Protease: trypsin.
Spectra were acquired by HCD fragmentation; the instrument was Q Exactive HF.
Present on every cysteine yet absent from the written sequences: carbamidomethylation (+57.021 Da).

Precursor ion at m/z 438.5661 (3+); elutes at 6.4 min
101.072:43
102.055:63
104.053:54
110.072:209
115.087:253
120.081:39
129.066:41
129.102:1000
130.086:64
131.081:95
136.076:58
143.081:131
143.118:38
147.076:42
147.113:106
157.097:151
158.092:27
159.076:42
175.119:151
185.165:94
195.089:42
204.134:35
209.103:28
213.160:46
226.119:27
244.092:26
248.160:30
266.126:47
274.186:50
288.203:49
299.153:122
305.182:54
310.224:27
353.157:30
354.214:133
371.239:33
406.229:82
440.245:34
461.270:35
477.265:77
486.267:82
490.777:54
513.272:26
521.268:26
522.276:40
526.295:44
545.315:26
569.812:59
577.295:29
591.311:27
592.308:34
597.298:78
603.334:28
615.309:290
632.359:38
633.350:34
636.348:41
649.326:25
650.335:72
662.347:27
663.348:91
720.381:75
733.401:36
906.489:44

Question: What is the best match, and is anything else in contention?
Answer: AAAGHSVSGVATGTK
Estimated probability: 0.99

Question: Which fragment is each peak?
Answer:
129.102	y1-H2O
115.087	a2
110.072	H immonium
143.081	b2
147.113	y1
406.229	y4
477.265	y5
720.381	y8
130.086	y1-NH3
305.182	y3
266.126	AGH internal
906.489	y10
522.276	y11 2+
633.350	y7
248.160	y2
353.157	AGHS internal
577.295	y13-H2O 2+
513.272	y11-H2O 2+

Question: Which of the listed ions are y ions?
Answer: y1, y2, y3, y4, y5, y7, y8, y10 and y11.

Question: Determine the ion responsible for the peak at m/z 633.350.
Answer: The peak at m/z 633.350 comes from y7, that is, the last 7 residues (GVATGTK), charge 1+.

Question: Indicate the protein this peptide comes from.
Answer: adenylate kinase (CHLRE_06g249900v5, A8HYW3), residues 26 to 40.

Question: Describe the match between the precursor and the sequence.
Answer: Compared with the calculated m/z (438.5651), the error amounts to +2.2 ppm.